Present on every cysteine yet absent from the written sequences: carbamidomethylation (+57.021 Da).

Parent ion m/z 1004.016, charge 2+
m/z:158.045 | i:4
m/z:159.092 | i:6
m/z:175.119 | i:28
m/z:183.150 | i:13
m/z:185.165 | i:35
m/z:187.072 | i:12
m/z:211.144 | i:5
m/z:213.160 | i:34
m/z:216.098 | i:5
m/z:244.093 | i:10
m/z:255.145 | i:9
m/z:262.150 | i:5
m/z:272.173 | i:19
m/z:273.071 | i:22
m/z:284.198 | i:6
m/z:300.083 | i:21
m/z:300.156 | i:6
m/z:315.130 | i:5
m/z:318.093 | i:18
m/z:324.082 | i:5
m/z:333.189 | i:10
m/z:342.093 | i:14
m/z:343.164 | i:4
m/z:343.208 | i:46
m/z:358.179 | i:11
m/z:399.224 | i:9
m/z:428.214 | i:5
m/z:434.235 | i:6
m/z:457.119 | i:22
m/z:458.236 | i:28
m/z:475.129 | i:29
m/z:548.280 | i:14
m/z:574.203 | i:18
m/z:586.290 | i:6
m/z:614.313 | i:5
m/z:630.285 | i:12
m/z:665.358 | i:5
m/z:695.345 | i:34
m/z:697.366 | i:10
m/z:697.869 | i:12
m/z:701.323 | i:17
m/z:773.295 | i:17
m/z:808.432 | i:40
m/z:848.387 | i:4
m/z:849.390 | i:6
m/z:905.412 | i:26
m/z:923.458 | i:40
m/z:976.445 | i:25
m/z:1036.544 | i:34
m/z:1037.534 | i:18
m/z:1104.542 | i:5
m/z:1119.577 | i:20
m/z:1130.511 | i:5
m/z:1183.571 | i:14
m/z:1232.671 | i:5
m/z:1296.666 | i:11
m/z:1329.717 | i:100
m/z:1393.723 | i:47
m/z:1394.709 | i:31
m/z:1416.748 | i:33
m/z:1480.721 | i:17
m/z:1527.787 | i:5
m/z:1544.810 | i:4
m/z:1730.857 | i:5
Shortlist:
1) VLADQSPLM[+15.9949]LDIFNTASR | confident, 99%
Modified residues: oxidation on M9 | Molecular formula: C87H143N23O29S | Calculated mass: 2006.0143 Da | Cleavages seen: 15 of 17 | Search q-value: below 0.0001 | From protein: Coatomer subunit beta (DPMN_050297, A0A9D4HM55) | Species: Dreissena polymorpha | Measured neutral mass: 2006.017 Da
Peak annotations: 1329.717: y12-CH4SO, 1393.723: y12, 923.458: y8, 808.432: y7, 185.165: a2, 1036.544: y9, 213.160: b2, 695.345: y6, 1416.748: y13-CH4SO, 175.119: y1, 1119.577: y10-CH4SO, 1183.571: y10, 548.280: y5, 697.869: y12++ 13C, 358.179: internal-PLM[+15.9949], 1296.666: y11, 333.189: y3, 697.366: y12++, 399.224: b4, 300.156: internal-LAD, 434.235: y4, 586.290: internal-PLM[+15.9949]LD, 284.198: b3, 1232.671: y11-CH4SO, 428.214: internal-LADQ, 614.313: b6, 315.130: internal-ADQ, 262.150: y2, 665.358: y12-CH4SO++, 1544.810: y14-CH4SO

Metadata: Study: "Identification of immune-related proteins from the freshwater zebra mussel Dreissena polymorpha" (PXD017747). The sample comes from Dreissena polymorpha. Digested with trypsin. Data were collected on Q Exactive HF.